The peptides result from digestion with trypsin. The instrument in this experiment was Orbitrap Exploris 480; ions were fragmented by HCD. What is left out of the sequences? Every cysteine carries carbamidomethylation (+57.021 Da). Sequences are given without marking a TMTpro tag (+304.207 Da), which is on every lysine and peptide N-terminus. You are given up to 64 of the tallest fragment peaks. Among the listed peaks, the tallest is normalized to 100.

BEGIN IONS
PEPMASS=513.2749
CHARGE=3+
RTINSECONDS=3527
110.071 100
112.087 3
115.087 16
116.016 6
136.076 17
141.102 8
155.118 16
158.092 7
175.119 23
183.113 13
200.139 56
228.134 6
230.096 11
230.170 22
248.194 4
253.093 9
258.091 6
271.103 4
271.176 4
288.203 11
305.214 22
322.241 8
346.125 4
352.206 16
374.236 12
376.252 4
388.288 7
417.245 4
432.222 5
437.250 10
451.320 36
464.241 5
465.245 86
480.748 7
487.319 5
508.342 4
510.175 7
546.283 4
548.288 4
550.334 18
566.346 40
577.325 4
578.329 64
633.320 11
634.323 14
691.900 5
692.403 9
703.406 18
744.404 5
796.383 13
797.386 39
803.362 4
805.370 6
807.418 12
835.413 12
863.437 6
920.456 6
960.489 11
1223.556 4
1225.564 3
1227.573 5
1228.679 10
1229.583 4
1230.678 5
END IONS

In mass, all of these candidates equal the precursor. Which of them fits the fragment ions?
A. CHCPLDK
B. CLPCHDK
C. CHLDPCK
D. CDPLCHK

Answer: B

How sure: 0.99
Fragment annotation:
  110.07 imm. H
  230.10 internal-PC-28
  253.09 internal-HD
  258.09 internal-PC
  305.21 cleaved tag
  352.21 y3(2+)
  432.22 y4(2+)
  437.25 a1
  451.32 y1
  465.25 b1
  480.75 y5(2+)
  510.18 internal-PCHD
  550.33 a2
  566.35 y2
  578.33 b2
  703.41 y3
  807.42 a4
  835.41 b4
  863.44 y4
  960.49 y5